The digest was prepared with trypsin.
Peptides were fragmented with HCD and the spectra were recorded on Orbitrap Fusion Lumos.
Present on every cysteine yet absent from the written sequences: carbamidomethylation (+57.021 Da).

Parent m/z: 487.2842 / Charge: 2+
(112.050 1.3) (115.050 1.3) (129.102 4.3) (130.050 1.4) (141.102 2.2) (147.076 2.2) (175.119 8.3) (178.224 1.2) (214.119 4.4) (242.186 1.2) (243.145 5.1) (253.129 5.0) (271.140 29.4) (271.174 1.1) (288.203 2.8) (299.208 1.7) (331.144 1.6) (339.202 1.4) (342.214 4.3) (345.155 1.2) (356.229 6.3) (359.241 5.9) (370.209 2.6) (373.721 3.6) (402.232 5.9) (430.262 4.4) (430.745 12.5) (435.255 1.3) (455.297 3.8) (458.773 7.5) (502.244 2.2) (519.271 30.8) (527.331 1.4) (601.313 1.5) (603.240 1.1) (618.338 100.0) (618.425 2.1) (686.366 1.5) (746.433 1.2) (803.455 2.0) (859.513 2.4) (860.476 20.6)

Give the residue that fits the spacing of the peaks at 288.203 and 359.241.
Observed difference: 71.038. Matching residue: alanine (A). Residue mass: 71.037.

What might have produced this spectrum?
LK[GG]VCALR [0.99]

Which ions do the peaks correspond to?
y5 (618.338) | y4 (519.271) | y6 (860.476) | y6++ (430.745) | y1 (175.119) | b2 (356.229) | y3 (359.241) | y3-NH3 (342.214) | b3 (455.297) | y2 (288.203) | y4-NH3 (502.244) | internal VCA (331.144) | y5-NH3 (601.313) | b5 (686.366) | b2-NH3 (339.202) | y2-NH3 (271.174)